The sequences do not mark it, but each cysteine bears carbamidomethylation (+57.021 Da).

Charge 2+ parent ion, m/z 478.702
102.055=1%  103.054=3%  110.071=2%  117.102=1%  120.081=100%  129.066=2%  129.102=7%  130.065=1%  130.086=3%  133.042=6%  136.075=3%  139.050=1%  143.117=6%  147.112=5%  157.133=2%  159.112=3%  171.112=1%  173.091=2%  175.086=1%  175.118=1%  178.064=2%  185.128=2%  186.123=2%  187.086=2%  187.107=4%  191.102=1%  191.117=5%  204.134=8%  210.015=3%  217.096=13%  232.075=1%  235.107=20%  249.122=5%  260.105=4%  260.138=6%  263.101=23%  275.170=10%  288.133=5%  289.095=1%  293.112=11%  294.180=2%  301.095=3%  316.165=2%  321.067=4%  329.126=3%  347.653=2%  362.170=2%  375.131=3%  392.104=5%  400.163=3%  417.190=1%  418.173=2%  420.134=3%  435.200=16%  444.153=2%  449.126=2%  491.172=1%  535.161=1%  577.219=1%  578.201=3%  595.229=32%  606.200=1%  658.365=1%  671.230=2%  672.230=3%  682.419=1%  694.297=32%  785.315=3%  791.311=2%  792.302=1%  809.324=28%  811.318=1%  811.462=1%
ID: FDVCCAGK
Estimated confidence: 0.99
Mods: only the fixed ones; Matched intensity: 75%; Bonds covered: 7 of 7; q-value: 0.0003; Source protein: Galaxin-like (LOC116308923, A0A6P8J5B9); Residues: 53-60; Precursor neutral mass: 955.389 Da; Order not shown by the fragments: none
Assignments: F immonium = 120.081 | internal AG = 129.066 | y1-H2O = 129.102 | y1-NH3 = 130.086 | C(cam) immonium = 133.042 | y1 = 147.112 | y2-H2O = 186.123 | y2-NH3 = 187.107 | y2 = 204.134 | internal CA = 232.075 | a2 = 235.107 | internal VC = 260.105 | b2 = 263.101 | y3 = 275.170 | internal CAG = 289.095 | internal CC = 321.067 | y6++ = 347.653 | b3 = 362.170 | internal DVC = 375.131 | internal CCA = 392.104 | y4-H2O = 417.190 | y4-NH3 = 418.173 | internal VCC = 420.134 | y4 = 435.200 | internal CCAG = 449.126 | internal VCCA = 491.172 | internal DVCC = 535.161 | y5-NH3 = 578.201 | y5 = 595.229 | y6 = 694.297 | y7-H2O = 791.311 | y7-NH3 = 792.302 | y7 = 809.324

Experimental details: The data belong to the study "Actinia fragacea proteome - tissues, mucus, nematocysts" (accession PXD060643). Species sampled: Actinia fragacea. Peptides were generated by digestion with trypsin. Which instrument? Q Exactive HF.